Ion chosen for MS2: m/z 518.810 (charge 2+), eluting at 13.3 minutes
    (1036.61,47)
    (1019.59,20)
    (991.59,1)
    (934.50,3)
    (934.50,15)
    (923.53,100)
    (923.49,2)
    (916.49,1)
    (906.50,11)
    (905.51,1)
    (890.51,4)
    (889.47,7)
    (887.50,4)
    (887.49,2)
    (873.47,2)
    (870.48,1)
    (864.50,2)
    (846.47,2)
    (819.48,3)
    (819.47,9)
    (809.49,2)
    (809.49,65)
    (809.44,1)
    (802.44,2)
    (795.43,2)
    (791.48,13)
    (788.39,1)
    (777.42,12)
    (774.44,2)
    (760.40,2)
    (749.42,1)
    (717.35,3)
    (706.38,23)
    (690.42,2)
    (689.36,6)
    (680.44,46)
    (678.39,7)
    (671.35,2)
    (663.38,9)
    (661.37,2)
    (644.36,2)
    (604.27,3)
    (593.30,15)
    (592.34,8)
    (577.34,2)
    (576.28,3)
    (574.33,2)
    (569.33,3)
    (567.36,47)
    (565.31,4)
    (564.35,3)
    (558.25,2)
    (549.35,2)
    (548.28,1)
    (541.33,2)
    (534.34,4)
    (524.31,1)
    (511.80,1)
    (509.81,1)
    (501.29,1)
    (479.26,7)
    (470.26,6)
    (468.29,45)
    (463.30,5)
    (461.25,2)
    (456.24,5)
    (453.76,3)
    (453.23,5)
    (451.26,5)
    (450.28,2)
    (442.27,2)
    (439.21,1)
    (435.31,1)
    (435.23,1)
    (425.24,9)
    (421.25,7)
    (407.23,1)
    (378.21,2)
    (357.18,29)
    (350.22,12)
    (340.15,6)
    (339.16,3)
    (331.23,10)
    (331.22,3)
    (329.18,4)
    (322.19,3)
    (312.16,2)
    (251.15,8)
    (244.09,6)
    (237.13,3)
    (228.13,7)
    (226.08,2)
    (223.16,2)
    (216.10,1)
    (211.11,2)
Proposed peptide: INELVHLAK
Estimated confidence: 0.99
Modifications: none | Matched intensity: 76% | Cleavages seen: 8 of 8 | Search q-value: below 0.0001 | Protein match: Ferritin (Amuc_1703, B2UM77) | Measured neutral mass: 1035.605 Da
Identified fragments:
m/z 211.11: b_2-17
m/z 216.10: int NE-28
m/z 223.16: int HL-28
m/z 226.08: int NE-18
m/z 228.13: b_2
m/z 237.13: int VH
m/z 244.09: int NE
m/z 251.15: int HL
m/z 322.19: int HLA
m/z 329.18: a_3
m/z 331.23: y_3
m/z 339.16: b_3-18
m/z 340.15: b_3-17
m/z 350.22: int LVH
m/z 357.18: b_3
m/z 421.25: int VHLA
m/z 442.27: a_4
m/z 450.28: y_4-18
m/z 451.26: y_4-17
m/z 453.23: b_4-17
m/z 453.76: y_8-17(2+)
m/z 456.24: int NELV
m/z 463.30: int LVHL
m/z 468.29: y_4
m/z 470.26: b_4
m/z 479.26: int ELVH
m/z 509.81: precursor-18(2+)
m/z 541.33: a_5
m/z 567.36: y_5
m/z 569.33: b_5
m/z 678.39: a_6
m/z 680.44: y_6
m/z 689.36: b_6-17
m/z 706.38: b_6
m/z 791.48: y_7-18
m/z 802.44: b_7-17
m/z 809.49: y_7
m/z 819.47: b_7
m/z 873.47: b_8-17
m/z 890.51: b_8
m/z 905.51: y_8-18
m/z 906.50: y_8-17
m/z 923.53: y_8
m/z 1036.61: precursor

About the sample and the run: This one is from Akkermansia muciniphila ATCC BAA-835. Sample details: strain: ATCC BAA-835; treatment: monoculture; medium: BHI base medium; material: cell pellet; time: 24 h. The sample was digested using trypsin. MS/MS acquired on timsTOF Pro.